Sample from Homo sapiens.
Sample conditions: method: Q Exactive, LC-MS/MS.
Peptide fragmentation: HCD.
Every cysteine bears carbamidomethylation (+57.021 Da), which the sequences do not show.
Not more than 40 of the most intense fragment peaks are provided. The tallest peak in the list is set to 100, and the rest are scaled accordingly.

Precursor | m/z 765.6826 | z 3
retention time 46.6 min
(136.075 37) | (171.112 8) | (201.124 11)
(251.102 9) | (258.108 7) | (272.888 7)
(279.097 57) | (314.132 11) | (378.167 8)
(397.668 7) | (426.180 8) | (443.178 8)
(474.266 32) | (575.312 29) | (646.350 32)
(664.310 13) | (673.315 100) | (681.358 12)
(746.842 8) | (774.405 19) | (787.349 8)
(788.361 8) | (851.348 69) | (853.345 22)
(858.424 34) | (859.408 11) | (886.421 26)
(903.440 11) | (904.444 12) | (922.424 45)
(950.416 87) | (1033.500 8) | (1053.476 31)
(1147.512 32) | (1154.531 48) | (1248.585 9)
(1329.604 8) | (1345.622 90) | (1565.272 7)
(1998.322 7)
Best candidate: MRSM(+15.99)ASGGGVPTDEEQATGLER - 45% / M(+15.99)RSMASGGGVPTDEEQATGLER - 40%
The fragments leave the site open.
Protein match: Cytochrome c oxidase subunit 5B, mitochondrial (COX5B, P10606)
Residues: 28-49
Measured neutral mass: 2294.026 Da
Fragment annotation (first sequence):
474.266 → y_4
575.312 → y_5
646.350 → y_6
774.405 → y_7
903.440 → y_8
1147.512 → y_10
1345.622 → y_12
673.315 → y_12^2+
397.668 → b_8^2+
851.348 → b_9
426.180 → b_9^2+
950.416 → b_10
886.421 → y_8-NH3
664.310 → y_12-H2O^2+
787.349 → b_9-CH4SO
922.424 → a_10
171.112 → internal-GL
258.108 → internal-EQ
314.132 → internal-PTD
443.178 → internal-PTDE
904.444 → y_8 13C
Looks chimeric with: YDVTDQESYANVK/2 at m/z 766.35, with b_2 279.097, b_3 378.167, y_6 681.358, y_9 1053.476, y_10 1154.531